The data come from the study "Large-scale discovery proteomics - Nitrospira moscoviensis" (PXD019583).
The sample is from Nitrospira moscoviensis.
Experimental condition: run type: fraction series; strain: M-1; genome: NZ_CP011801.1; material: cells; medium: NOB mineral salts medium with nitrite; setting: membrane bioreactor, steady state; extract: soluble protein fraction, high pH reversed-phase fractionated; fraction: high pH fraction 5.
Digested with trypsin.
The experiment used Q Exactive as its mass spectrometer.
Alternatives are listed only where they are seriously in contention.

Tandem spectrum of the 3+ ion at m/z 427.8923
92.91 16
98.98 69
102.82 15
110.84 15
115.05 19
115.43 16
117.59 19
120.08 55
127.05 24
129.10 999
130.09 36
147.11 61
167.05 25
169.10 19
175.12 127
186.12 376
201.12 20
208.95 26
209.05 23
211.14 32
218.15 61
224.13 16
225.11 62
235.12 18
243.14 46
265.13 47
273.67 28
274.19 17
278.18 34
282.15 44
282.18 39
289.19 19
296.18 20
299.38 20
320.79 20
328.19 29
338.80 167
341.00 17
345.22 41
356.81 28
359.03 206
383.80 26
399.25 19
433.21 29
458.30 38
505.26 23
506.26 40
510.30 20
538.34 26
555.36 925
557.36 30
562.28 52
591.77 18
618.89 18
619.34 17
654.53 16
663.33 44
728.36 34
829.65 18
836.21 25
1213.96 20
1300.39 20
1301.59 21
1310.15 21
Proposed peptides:
1) TKEFITGSEAAK, probability 0.90
PTMs: none
Chemical formula: C56H92N14O20
Monoisotopic mass: 1280.6612 Da
Mass error: -4.8 ppm
Explained intensity: 32%
Cleavages seen: 7 of 11
Protein match: Pyruvate:ferredoxin oxidoreductase alpha subunit (forA, A0A0K2G835)
Protein's organism: Nitrospira moscoviensis
Observed mass: 1280.655 Da
Fragment assignments:
147.11,y1
218.15,y2
289.19,y3
505.26,y5
562.28,y6
663.33,y7
506.26,b4
619.34,b5
129.10,y1-H2O
130.09,y1-NH3
201.12,y2-NH3
120.08,Imm-F